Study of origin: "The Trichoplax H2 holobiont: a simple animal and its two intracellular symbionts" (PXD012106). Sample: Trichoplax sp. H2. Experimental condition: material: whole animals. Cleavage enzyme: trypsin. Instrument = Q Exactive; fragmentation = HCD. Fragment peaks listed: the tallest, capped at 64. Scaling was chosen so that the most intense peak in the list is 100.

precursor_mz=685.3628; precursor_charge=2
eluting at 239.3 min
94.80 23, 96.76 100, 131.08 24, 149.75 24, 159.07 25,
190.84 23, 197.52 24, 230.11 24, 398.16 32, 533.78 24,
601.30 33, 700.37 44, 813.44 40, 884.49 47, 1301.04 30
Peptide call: SAAANAALVSNQPR
Conf.: strong, 90%
Theoretical neutral mass: 1368.7110 Da | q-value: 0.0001 | Observed mass: 1368.711 Da
Marked peaks:
601.30	y5
700.37	y6 +V
813.44	y7 +L
884.49	y8 +A
159.07	b2 +SA
230.11	b3 +A
398.16	b5-17
131.08	a2